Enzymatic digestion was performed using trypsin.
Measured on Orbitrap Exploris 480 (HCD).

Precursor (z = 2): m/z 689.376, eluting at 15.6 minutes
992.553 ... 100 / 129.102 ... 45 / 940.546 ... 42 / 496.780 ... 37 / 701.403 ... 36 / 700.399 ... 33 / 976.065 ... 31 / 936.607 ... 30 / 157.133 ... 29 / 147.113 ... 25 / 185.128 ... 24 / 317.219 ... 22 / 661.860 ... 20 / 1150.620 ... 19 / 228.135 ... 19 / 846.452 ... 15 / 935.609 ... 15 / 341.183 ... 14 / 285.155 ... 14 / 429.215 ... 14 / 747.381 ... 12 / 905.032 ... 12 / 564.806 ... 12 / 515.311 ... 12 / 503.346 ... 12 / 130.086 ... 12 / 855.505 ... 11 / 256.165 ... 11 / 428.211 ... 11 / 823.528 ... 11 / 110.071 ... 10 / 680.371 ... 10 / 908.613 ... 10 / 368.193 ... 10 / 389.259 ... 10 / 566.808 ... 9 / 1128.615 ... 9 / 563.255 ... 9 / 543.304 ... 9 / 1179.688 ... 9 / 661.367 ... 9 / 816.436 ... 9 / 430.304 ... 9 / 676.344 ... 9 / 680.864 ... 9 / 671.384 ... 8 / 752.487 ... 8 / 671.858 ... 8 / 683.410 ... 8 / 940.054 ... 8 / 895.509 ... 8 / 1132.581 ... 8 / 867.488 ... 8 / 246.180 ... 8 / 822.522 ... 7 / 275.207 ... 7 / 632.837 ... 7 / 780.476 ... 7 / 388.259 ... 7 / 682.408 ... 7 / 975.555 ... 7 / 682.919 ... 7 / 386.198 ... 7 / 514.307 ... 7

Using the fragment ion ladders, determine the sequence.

Precursor at m/z 689.376 and 2+, hence neutral mass 1376.737 Da.

We read the y series from the C-terminus, starting from water plus a proton (19.018):
y1 147.113: +128.095 = K
y2 246.180: +99.067 = V
y3 317.219: +71.039 = A
y4 430.304: +113.085 = L/I
y(n) 780.476: +350.172 = a gap, not read here
y(n) 895.509: +115.033 = D
y(n) 992.553: +97.044 = P
y(n) 1150.620: +158.067 = a gap consistent with A + S, or G + T
From: last y ion; to: whole peptide (MH+); difference: 227.12 = a gap consistent with A + R, or L/I + N, or Q + V

b-ion series, N-terminus onward, starting at 1.007 (a proton):
b2 228.135: +227.128 = a gap consistent with A + R, or L/I + N, or Q + V
b3 285.155: +57.020 = G
b4 386.198: +101.043 = T
b(n) 1132.581: +746.383 = a gap, not read here
Last b -> MH+ - H2O (whole peptide): 227.15 = a gap consistent with A + R, or K + V

Together the steps give [227.128 Da]GTPD[350.172 Da]LAVK, with each open stretch written as its mass. Each L may be isoleucine.

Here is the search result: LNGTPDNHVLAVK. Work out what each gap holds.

- LN: calculated 227.127, observed 227.128
- NHV: calculated 350.170, observed 350.172
The peptide's calculated mass is 1376.741 Da.

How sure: secure, 99%
Fragment ions: 110.071 [imm H]; 129.102 [y_1-H2O]; 130.086 [y_1-NH3]; 147.113 [y_1]; 228.135 [b_2]; 246.180 [y_2]; 285.155 [b_3]; 317.219 [y_3]; 368.193 [b_4-H2O]; 386.198 [b_4]; 430.304 [y_4]; 496.780 [y_9^2]; 563.255 [internal-PDNHV]; 566.808 [y_11-H2O^2]; 632.837 [y_12^2]; 676.344 [internal-PDNHVL]; 680.371 [precursor-H2O^2]; 680.864 [precursor-NH3^2]; 780.476 [y_7]; 895.509 [y_8]; 992.553 [y_9]; 1132.581 [b_11]; 1150.620 [y_11]
Likely also present: LAAVTRPLLPSKDPAQEKK (3+, m/z 688.07): 185.128 [b_2]; 256.165 [b_3]; 275.207 [y_2]; 700.399 [y_6]; 822.522 [b_8]; 935.609 [b_9]